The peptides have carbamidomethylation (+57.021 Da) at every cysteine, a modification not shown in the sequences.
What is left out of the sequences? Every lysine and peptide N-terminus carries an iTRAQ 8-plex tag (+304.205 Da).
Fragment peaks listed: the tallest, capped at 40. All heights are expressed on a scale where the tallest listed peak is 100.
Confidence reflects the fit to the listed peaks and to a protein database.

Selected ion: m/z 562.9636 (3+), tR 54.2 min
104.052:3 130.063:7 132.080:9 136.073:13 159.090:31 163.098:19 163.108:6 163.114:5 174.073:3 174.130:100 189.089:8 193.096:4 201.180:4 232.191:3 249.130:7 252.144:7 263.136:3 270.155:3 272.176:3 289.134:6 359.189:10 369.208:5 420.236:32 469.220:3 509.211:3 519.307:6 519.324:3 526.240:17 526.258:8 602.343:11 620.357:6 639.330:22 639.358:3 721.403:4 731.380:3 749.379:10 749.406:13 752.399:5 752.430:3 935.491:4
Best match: DVTEWILGYMR - very high, 99%
Formula: C70[13C]7H119N18[15N]O21S
Theoretical neutral mass: 1685.8754 Da
Precursor error: -3.8 ppm
Matched intensity: 44%
Bond coverage: 8 of 10
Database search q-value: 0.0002
Source protein: Cytosolic Fe-S cluster assembly factor NBP35 (NBP35, A0A445C0T1)
Position in protein: 257-267
Protein's organism: Arachis hypogaea
Ions assigned: imm. M at 104.052, imm. Y at 136.073, imm. W at 159.090, y2-NH3 at 289.134, b1 at 420.236, y3 at 469.220, y4-NH3 at 509.211, b2 at 519.307, y4 at 526.240, b3-H2O at 602.343, b3 at 620.357, y5 at 639.330, a4 at 721.403, b4-H2O at 731.380, b4 at 749.406, y6 at 752.399, b5 at 935.491

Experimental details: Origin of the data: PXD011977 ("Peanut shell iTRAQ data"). Sample: Arachis hypogaea. Conditions of this sample: run type: fraction series; material: shell; extract: high-pH reversed-phase peptide fraction; itraq channels: mixed treatment conditions. enzyme=trypsin. Instrument: TripleTOF 5600.